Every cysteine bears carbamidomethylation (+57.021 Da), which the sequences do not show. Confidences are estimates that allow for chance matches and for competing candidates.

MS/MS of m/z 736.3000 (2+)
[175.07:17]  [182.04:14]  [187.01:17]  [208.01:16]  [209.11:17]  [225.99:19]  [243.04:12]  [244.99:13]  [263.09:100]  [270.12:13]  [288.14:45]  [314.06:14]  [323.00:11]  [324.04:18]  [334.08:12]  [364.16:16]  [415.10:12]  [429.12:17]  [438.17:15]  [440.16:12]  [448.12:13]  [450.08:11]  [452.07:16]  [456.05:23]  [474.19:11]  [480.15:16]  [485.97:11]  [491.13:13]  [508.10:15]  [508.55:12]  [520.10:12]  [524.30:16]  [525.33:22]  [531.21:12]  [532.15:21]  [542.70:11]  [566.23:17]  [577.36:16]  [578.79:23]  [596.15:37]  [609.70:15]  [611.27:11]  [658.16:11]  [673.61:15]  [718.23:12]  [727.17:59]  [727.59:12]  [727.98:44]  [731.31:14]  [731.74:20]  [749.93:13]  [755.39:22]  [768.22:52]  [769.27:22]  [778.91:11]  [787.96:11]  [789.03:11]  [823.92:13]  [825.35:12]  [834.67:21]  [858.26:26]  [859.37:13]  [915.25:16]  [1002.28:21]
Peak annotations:
m/z 175.07: y1
m/z 596.15: y4
m/z 768.22: y6
m/z 915.25: y7
m/z 1002.28: y8
m/z 566.23: y9(2+)
m/z 225.99: b2
m/z 208.01: b2-18
m/z 323.00: b3-18
m/z 324.04: b3-17
m/z 452.07: b4-18
m/z 858.26: b8-18
m/z 727.17: prec-18(2+)
m/z 769.27: y6 isotope
m/z 859.37: b8-18 isotope
Candidate peptides:
* QPDESFGDFCNR (0.99)
Modifications: only the fixed ones; Molecular formula: C61H86N18O23S; Precursor error: +1.4 ppm; Intensity explained: 30%; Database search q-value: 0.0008; Taxon: Trichodesmium erythraeum

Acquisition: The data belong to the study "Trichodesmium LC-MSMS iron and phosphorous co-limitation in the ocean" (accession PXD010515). Organism(s): Trichodesmium erythraeum IMS101. Sample conditions: strain: IMS101. The protease here was trypsin. Which instrument? Orbitrap Fusion. Fragments were measured at unit resolution, so match them within 0.5 m/z.